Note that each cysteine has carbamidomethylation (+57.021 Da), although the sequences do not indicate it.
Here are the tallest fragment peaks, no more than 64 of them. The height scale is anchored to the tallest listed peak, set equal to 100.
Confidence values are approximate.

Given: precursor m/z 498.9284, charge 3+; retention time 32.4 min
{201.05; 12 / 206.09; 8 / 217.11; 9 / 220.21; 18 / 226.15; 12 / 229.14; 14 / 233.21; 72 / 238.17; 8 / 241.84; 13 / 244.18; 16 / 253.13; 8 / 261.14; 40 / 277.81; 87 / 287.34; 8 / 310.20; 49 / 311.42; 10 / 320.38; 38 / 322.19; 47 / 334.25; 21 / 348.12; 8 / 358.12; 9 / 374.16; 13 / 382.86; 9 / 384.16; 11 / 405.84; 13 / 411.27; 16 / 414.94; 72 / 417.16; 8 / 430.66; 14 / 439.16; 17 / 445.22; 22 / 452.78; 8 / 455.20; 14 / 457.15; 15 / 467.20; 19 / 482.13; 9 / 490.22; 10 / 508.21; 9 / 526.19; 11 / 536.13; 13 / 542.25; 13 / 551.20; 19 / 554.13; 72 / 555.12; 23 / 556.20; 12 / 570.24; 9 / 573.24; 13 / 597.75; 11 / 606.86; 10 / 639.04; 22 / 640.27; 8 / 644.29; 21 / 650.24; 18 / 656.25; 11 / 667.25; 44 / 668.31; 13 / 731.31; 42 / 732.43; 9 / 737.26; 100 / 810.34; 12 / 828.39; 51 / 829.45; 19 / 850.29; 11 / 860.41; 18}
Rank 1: PFGHDLPSAQALNK
Conf.: firm, 99%
Calculated monoisotopic mass: 1493.7627 Da
Error: +0.5 ppm
Matched intensity: 48%
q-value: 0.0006
Protein: Glucose-6-phosphate 1-dehydrogenase (zwf, P54547)
Location: 150-163
Peak labels:
m/z 261.14: y2
m/z 374.16: y3
m/z 445.22: y4
m/z 573.24: y5
m/z 644.29: y6
m/z 731.31: y7
m/z 828.39: y8
m/z 414.94: y8^2
m/z 597.75: y11^2
m/z 439.16: b4
m/z 220.21: b4^2
m/z 554.13: b5
m/z 277.81: b5^2
m/z 667.25: b6
m/z 334.25: b6^2
m/z 382.86: b7^2
m/z 536.13: b5-H2O
m/z 417.16: b8-H2O^2
m/z 452.78: b9-H2O^2
m/z 217.11: a2
m/z 526.19: a5 or b10^2
m/z 555.12: b5 isotope
m/z 668.31: b6 isotope
m/z 732.43: y7 isotope
m/z 829.45: y8 isotope

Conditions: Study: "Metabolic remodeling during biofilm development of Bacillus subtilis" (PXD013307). The biological source of the sample is Bacillus subtilis subsp. subtilis NCIB 3610 = ATCC 6051 = DSM 10. The sample: strain: NCIB 3610; material: pellicle biofilm cells; time: 28 h. The digesting enzyme was trypsin. Fragmentation = HCD. The fragment scans are low resolution (about ±0.5 m/z).